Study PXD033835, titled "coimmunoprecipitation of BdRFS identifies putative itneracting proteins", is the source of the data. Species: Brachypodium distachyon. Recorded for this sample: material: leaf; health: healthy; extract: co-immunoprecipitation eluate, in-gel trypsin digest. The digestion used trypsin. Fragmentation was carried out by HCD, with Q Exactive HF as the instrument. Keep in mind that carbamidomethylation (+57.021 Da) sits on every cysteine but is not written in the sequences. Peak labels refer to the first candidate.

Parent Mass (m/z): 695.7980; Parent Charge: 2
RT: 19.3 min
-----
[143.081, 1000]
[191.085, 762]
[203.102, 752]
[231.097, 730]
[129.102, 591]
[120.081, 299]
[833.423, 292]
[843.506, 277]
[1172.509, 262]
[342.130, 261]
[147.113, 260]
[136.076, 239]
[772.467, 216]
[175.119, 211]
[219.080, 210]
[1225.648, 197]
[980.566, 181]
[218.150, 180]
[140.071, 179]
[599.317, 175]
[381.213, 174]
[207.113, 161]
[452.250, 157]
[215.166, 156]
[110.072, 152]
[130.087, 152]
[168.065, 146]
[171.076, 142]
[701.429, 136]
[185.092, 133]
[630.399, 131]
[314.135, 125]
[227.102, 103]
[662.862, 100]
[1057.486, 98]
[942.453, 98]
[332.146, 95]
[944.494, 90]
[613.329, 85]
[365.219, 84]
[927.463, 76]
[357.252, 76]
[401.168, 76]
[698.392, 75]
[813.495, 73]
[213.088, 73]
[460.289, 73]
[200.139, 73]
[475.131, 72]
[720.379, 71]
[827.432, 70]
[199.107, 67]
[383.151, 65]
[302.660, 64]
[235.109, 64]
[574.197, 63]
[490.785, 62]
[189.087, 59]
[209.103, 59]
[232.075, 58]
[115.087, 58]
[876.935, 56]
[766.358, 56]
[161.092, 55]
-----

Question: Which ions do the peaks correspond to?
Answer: {"y1 +K": 147.113, "y2 +A": 218.150, "y3 +Y": 381.213, "y4 +A": 452.250, "y5 +F": 599.317, "y6 +V": 698.392, "y7 +E": 827.432, "y8 +D": 942.453, "y9 +D": 1057.486, "y10 +D": 1172.509, "b2 +SM": 219.080, "y1-18": 129.102, "y1-17": 130.087, "y2-18": 200.139, "a2": 191.085, "DDDE internal": 475.131, "immonium F": 120.081, "immonium Y": 136.076}

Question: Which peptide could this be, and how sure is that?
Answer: SMDDDEVFAYAK, probability 0.99
Probably mixed in: TETSPEDVGGMHAAAGILTAR, 3+, precursor 695.34. Ions: y1 175.119, b2 231.097, b3 332.146, y4 460.289, y7 701.429, y8 772.467, y9 843.506, y10 980.566, y13 1225.648